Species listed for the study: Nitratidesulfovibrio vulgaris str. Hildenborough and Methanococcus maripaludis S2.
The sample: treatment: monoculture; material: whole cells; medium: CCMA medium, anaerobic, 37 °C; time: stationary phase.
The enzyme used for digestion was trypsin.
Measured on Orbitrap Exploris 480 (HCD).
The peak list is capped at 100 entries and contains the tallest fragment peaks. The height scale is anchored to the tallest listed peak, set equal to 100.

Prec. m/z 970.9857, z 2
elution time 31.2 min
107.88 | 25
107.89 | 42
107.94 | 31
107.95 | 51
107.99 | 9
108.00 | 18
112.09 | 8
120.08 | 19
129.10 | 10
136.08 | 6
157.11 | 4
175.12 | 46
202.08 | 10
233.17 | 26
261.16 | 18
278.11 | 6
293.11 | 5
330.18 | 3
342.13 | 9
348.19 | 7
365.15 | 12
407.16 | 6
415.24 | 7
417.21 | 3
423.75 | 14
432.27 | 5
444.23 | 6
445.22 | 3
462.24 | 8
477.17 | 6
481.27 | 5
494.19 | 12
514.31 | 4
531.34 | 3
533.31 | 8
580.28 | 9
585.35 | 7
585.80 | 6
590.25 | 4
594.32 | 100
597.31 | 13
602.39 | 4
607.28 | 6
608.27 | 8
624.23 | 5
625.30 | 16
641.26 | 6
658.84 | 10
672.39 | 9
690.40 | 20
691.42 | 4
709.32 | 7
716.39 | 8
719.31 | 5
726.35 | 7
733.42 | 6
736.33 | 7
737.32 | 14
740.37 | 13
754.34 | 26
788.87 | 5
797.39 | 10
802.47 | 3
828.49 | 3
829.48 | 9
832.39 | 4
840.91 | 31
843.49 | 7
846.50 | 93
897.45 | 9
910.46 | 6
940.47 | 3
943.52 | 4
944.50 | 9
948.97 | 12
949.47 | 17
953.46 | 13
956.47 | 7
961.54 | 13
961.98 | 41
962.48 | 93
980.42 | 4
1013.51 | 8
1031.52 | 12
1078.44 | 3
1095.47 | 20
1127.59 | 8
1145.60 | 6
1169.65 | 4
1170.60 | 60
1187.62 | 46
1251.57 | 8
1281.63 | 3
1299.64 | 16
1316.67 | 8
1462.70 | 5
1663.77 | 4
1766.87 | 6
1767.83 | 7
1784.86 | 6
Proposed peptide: FLSNYEPEDIMAVTRR - 0.99
Mods: none; Formula: C85H133N23O27S; Error: +5.5 ppm; Share of listed intensity explained: 68%; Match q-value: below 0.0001; Protein: Small ribosomal subunit protein uS2 (rps2, Q6LZG2); Protein positions: 59-74; Protein's organism: Methanococcus maripaludis; Neutral mass: 1939.957 Da
Peak labels: imm. R-NH3 = 112.09, imm. F = 120.08, imm. Y = 136.08, y1-H2O = 157.11, y1 = 175.12, internal-SN = 202.08, a2 = 233.17, b2 = 261.16, internal-NY = 278.11, internal-YE = 293.11, b3-H2O = 330.18, internal-PED = 342.13, b3 = 348.19, internal-SNY = 365.15, internal-NYE = 407.16, y3-NH3 = 415.24, y3 = 432.27, b4-H2O = 444.23, b4 = 462.24, y8++ = 481.27, internal-SNYE = 494.19, y4-NH3 = 514.31, y4 = 531.34, y5-NH3 = 585.35, y10-NH3++ = 585.80, y10++ = 594.32, a5 = 597.31, b5-NH3 = 608.27, b5 = 625.30, y11++ = 658.84, y6-NH3 = 716.39, a6 = 726.35, y6 = 733.42, b6-H2O = 736.33, b6-NH3 = 737.32, y12++ = 740.37, b6 = 754.34, y13-NH3++ = 788.87, y13++ = 797.39, y7-H2O = 828.49, y7-NH3 = 829.48, y14-NH3++ = 832.39, y14++ = 840.91, y7 = 846.50, y15++ = 897.45, y8-H2O = 943.52, y8-NH3 = 944.50, precursor-H2O++ = 961.98, precursor-NH3++ = 962.48, b9-NH3 = 1078.44, b9 = 1095.47, y10-NH3 = 1170.60, y10 = 1187.62, y11-NH3 = 1299.64, y11 = 1316.67, y12-NH3 = 1462.70, y14-NH3 = 1663.77